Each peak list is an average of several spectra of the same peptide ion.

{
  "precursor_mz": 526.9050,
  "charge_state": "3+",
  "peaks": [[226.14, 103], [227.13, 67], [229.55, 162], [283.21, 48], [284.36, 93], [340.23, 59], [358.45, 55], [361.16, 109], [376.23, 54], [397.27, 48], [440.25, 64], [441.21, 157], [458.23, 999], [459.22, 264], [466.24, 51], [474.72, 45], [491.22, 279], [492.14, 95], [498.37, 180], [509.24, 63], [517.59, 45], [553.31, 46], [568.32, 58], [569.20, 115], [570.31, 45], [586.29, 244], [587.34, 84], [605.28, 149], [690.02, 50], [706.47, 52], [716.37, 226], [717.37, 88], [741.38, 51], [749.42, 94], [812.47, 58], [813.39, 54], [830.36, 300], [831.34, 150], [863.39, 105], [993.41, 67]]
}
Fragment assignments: 361.16 y3, 458.23 y4, 229.55 y4(2+), 586.29 y5, 749.42 y6, 863.39 y7, 376.23 b3, 491.22 b4, 716.37 b6, 830.36 b7, 993.41 b8, 440.25 y4-18, 441.21 y4-17, 568.32 y5-18, 569.20 y5-17, 459.22 y4 13C, 492.14 b4 13C, 587.34 y5 13C, 717.37 b6 13C, 831.34 b7 13C
Sequence: MPFDPQNYQPGER - firm, 99%
PTMs: none; Backbone bonds with an ion: 7 of 12; Species: Escherichia coli; Stretches of unproven order: M1-F3, P5-Q6, G11-R13

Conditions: Species: Escherichia coli. The peptide ions were fragmented by HCD. Expect fragment mass errors of up to 0.5 m/z.